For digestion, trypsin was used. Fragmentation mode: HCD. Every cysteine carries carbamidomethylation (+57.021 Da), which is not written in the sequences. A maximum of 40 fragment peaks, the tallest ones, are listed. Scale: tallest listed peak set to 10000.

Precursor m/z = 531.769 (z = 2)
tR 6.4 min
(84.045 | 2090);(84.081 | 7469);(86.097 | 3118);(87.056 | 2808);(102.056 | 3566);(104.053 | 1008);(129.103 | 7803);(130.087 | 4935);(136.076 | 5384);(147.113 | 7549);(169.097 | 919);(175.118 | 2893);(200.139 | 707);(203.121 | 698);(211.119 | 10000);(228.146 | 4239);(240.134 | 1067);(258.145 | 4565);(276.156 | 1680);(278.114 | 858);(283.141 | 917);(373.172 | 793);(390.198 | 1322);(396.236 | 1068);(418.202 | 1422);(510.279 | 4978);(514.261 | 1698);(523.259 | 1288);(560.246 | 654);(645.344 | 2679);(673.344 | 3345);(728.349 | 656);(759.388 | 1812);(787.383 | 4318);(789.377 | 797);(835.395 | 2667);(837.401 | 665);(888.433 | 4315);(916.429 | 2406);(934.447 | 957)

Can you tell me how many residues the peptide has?
Its length is 9 residues.

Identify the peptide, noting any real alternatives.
{"ARPANYNEK": 0.99}

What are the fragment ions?
ion	m/z
E-18 immonium	84.045
K-17 immonium	84.081
N immonium	87.056
E immonium	102.056
y1-18	129.103
y1-17	130.087
Y immonium	136.076
y1	147.113
int PA	169.097
b2-17	211.119
b2	228.146
y2-18	258.145
y2	276.156
int NY	278.114
int PAN	283.141
y3-17	373.172
y3	390.198
b4	396.236
y7^2	418.202
b5	510.279
parent-17^2	523.259
int PANYN	560.246
a6	645.344
b6	673.344
a7	759.388
b7	787.383
y7	835.395
a8	888.433
b8	916.429

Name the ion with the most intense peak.
m/z 211.119 is identified as b2-17, representing the first 2 residues (AR), charge 1+ after loss of ammonia.

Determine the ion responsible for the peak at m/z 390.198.
m/z 390.198 corresponds to y3, i.e. the last 3 residues (NEK), charge 1+.